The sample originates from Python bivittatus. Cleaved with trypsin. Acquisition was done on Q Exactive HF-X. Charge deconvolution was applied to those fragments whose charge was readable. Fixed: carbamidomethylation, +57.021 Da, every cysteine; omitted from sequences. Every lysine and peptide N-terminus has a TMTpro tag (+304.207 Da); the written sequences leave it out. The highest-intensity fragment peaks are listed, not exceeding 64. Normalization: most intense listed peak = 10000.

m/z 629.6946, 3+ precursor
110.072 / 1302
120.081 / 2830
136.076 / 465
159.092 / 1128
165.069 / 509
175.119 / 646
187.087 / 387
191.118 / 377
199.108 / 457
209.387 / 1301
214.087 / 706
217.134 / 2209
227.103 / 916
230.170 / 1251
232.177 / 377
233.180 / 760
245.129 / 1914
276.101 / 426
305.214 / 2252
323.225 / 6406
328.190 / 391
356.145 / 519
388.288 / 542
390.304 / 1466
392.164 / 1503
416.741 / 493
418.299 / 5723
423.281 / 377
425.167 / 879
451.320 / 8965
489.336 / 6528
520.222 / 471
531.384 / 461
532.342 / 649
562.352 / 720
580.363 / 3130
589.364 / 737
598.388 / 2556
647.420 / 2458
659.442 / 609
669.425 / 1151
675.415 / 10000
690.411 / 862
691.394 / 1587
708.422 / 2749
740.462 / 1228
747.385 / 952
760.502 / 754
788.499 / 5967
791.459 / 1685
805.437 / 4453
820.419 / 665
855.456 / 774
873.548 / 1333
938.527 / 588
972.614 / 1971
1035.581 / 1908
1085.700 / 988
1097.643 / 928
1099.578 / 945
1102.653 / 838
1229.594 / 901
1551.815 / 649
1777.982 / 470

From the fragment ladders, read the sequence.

Since the precursor at m/z 629.6946 has charge 3+, its neutral mass is 1886.062 Da.

For the y series, read from the C-terminus and start from water plus a proton (19.018):
y1 451.320: +432.302 = K(+304.21)
y2 580.363: +129.043 = E
y3 708.422: +128.059 = Q
y4 855.456: +147.034 = M(+15.99)
y6 1099.578: +244.122 = a gap that could be F + P, or L/I + M
Final y -> MH+: 787.49 = an unresolved gap

b series read N-terminus first; origin at a proton (1.007):
b1 418.299: +417.292 = L/I with the terminal +304.21
b2 489.336: +71.037 = A
b3 675.415: +186.079 = W
b4 788.499: +113.084 = L/I

Sequence with mass gaps: LAWL(244.122 Da)M[+15.9949]QEK. L = Leu or Ile.

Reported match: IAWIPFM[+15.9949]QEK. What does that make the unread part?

244.122 = PF (calculated 244.121)
Whole peptide: calculated 1886.062 Da, measured 1886.062.

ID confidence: confident, 99%
Fragment matches:
mz,ion
675.42,b(3)
451.32,y(1)
489.34,b(2)
788.50,b(4)
418.30,b(1)
580.36,y(2)
120.08,immonium F
708.42,y(3)
647.42,a(3)
305.21,tag ion
217.13,int PF-CO
245.13,int PF
1035.58,y(6)-CH4SO
791.46,y(4)-CH4SO
691.39,y(3)-NH3
392.16,int PFM[+15.9949]
390.30,a(1)
159.09,immonium W
1099.58,y(6)
690.41,y(3)-H2O
855.46,y(4)
760.50,a(4)
562.35,y(2)-H2O
938.53,y(5)-CH4SO
520.22,int PFM[+15.9949]Q
276.10,int M[+15.9949]Q